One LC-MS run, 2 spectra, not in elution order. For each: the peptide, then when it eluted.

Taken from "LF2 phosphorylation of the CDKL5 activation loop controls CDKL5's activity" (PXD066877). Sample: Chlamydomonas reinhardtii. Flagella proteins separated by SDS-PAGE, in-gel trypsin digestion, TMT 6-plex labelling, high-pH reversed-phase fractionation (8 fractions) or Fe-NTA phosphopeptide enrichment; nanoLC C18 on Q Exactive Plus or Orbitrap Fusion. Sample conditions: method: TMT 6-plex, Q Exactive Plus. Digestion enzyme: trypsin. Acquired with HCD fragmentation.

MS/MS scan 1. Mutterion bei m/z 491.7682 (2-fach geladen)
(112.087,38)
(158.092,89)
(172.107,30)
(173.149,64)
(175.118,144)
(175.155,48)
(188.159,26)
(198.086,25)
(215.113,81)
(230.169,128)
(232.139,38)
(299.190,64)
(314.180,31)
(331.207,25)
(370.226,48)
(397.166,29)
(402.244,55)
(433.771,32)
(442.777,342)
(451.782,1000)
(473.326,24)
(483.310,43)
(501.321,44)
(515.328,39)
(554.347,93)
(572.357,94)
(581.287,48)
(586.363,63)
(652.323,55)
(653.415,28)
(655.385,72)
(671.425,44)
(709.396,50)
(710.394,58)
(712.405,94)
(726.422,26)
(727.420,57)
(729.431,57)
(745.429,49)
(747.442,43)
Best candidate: [+229.1629]-S[+79.9663]ALAVGR (99%)
Labelled peaks:
442.777,prec-H3PO4^2+
175.118,y1
230.169,whole tag
554.347,b4-H3PO4
158.092,y1-NH3
215.113,y2-NH3
586.363,y6
652.323,b4
402.244,y4
370.226,b2-H3PO4
581.287,b3
483.310,b3-H3PO4
515.328,y5
112.087,R-NH3 immonium
232.139,y2
314.180,y3-NH3
397.166,b1
653.415,b5-H3PO4
331.207,y3
Recorded at 112.3 min

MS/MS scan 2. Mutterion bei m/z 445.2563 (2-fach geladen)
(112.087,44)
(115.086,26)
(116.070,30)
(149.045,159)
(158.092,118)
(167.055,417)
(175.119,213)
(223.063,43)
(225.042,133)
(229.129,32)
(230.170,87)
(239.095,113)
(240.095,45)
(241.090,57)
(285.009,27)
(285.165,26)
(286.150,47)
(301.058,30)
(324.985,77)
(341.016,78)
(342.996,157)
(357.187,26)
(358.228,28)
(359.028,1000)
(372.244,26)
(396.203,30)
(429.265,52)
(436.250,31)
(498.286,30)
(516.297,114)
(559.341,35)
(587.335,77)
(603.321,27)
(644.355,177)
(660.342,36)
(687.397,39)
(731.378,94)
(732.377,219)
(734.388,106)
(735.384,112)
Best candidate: [+229.1629]-GAASAGAR (99%)
Labelled peaks:
175.119,y1
644.355,b6
158.092,y1-NH3
516.297,b4
230.170,whole tag
587.335,b5
429.265,b3
286.150,y3-NH3
112.087,R-NH3 immonium
559.341,a5
229.129,y2-NH3
436.250,prec-H2O^2+
498.286,b4-H2O
358.228,b2
603.321,y7
285.165,y3-H2O
357.187,y4-NH3
Recorded at 36.6 min